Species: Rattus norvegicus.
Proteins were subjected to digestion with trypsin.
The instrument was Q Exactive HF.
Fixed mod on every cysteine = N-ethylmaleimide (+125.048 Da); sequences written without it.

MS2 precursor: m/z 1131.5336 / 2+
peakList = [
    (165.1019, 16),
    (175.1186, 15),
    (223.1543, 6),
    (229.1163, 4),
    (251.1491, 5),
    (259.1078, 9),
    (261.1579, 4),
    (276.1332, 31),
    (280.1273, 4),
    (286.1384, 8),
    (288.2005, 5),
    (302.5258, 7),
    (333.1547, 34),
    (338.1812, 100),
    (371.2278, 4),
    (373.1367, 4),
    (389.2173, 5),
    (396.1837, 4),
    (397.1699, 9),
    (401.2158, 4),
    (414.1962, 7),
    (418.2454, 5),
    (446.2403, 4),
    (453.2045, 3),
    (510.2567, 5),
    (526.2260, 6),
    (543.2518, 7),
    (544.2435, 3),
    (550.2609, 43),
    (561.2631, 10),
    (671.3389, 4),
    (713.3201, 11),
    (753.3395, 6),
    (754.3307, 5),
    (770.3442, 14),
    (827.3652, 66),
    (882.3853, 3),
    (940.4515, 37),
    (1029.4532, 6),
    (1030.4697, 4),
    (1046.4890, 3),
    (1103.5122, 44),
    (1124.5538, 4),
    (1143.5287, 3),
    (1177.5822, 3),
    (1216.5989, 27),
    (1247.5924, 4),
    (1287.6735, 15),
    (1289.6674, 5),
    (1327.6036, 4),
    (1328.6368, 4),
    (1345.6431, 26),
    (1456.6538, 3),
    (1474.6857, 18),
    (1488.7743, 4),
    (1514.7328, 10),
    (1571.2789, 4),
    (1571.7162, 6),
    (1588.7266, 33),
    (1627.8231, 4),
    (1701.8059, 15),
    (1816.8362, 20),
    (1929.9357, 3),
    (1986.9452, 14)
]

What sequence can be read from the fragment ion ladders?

At charge 2+, a precursor m/z of 1131.5336 gives a neutral mass of 2261.053 Da.

y ions, from the C-terminus, starting at water plus a proton (19.018):
y1 175.1186: +156.1008 = R
y2 338.1812: +163.0626 = Y
y3 453.2045: +115.0233 = D
y4 550.2609: +97.0564 = P
y5 713.3201: +163.0592 = Y
y6 770.3442: +57.0241 = G
y7 827.3652: +57.0210 = G
y8 940.4515: +113.0863 = L/I
y9 1103.5122: +163.0607 = Y
y10 1216.5989: +113.0867 = L/I
y11 1345.6431: +129.0442 = E
y12 1474.6857: +129.0426 = E
y13 1588.7266: +114.0409 = N
y14 1701.8059: +113.0793 = L/I
y15 1816.8362: +115.0303 = D
y16 1929.9357: +113.0995 = L/I
y17 1986.9452: +57.0095 = G
What is left from the last y ion to MH+: 275.11 = possibly F + Q, or K + M(+15.99)

Reading the b ions from the N-terminus, with a proton (1.007) as the start:
b2 276.1332: +275.1259 = possibly F + Q, or K + M(+15.99)
b3 333.1547: +57.0215 = G
b4 446.2403: +113.0856 = L/I
b5 561.2631: +115.0228 = D

Reading, N- to C-terminus: {275.1259}GLDLNEELYLGGYPDYR (unresolved stretches are given as masses). Any L could be I.

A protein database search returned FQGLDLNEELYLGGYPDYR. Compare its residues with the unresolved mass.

275.1259 Da is FQ, whose residues add up to 275.127.
The peptide's calculated mass is 2261.064 Da.

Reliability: probable, 90%
Assigned peaks: 175.1186 (y1); 229.1163 (int LD); 259.1078 (b2-17); 276.1332 (b2); 286.1384 (int GLD); 333.1547 (b3); 338.1812 (y2); 373.1367 (int NEE); 414.1962 (int QGLD); 418.2454 (a4); 446.2403 (b4); 453.2045 (y3); 543.2518 (b5-18); 544.2435 (b5-17); 550.2609 (y4); 561.2631 (b5); 713.3201 (y5); 770.3442 (y6); 827.3652 (y7); 940.4515 (y8); 1029.4532 (b9-17); 1103.5122 (y9); 1216.5989 (y10); 1345.6431 (y11); 1474.6857 (y12); 1588.7266 (y13); 1701.8059 (y14); 1816.8362 (y15); 1929.9357 (y16); 1986.9452 (y17)